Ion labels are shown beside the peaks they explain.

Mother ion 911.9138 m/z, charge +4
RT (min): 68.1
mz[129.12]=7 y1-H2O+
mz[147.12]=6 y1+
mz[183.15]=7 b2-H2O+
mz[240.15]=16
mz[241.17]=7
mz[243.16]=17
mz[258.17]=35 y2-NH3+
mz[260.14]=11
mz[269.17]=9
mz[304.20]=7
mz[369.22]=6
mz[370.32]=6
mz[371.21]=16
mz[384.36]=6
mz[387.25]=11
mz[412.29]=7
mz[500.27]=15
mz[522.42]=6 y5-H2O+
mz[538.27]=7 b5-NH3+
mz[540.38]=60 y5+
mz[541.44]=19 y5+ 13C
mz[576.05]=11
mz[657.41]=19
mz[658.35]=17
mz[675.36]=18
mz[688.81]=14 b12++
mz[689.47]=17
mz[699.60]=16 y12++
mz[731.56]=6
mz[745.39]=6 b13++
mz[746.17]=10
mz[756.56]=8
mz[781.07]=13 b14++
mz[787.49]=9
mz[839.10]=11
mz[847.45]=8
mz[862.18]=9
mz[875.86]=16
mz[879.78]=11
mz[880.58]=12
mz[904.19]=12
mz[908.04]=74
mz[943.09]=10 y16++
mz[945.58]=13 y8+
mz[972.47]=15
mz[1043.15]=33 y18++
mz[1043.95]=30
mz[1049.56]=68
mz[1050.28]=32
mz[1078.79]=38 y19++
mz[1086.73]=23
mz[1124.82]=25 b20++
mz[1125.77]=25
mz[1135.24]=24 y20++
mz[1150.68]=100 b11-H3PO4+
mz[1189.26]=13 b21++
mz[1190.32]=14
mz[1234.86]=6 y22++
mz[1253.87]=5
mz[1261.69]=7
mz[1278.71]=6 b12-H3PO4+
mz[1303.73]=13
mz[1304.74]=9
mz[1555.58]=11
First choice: AEQEPT[+79.9663]AEQLAQIAAENEEDEHSVNYKPPAQK
Probability: 0.60
Measured neutral mass: 3643.626 Da

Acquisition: The sample was obtained from Homo sapiens. Conditions of this sample: strain: HEK; material: cell lysate; extract: GFP-Trap immunoprecipitation, on-bead trypsin/LysC digest; time: 2 days after transfection. The sample was digested using trypsin. Note that the data were acquired on Orbitrap Fusion with HCD fragmentation. Fragments were measured at unit resolution, so match them within 0.5 m/z.